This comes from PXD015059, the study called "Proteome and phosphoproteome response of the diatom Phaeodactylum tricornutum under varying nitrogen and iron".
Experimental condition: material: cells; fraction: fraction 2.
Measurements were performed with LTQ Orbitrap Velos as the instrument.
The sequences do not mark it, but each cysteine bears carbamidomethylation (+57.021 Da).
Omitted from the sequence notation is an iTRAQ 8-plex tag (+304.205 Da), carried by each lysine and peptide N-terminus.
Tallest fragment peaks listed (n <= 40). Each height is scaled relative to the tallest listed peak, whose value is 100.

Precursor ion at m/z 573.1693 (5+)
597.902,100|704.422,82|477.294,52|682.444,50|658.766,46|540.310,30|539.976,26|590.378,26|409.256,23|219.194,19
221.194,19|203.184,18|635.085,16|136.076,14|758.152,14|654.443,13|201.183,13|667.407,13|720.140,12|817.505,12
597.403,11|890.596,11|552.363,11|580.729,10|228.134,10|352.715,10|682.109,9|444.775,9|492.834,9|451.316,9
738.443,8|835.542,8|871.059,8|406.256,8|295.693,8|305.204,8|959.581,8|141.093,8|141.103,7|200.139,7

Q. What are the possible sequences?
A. TALNLAAYKLPIKTK
Match confidence: 99%

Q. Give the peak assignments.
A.
| m/z | ion |
|---|---|
| 136.076 | imm(Y) |
| 200.139 | int. LN-28 |
| 228.134 | int. LN |
| 406.256 | b1 |
| 451.316 | y1 |
| 477.294 | b2 |
| 492.834 | y3^2+ |
| 552.363 | y2 |
| 580.729 | y7^3+ |
| 590.378 | b3 |
| 597.902 | y5^2+ |
| 635.085 | y8^3+ |
| 654.443 | y6^2+ |
| 658.766 | y9^3+ |
| 667.407 | int. AYK |
| 682.444 | y10^3+ |
| 704.422 | b4 |
| 720.140 | y11^3+ |
| 738.443 | int. AAYK |
| 758.152 | y12^3+ |
| 817.505 | b5 |
| 959.581 | b7 |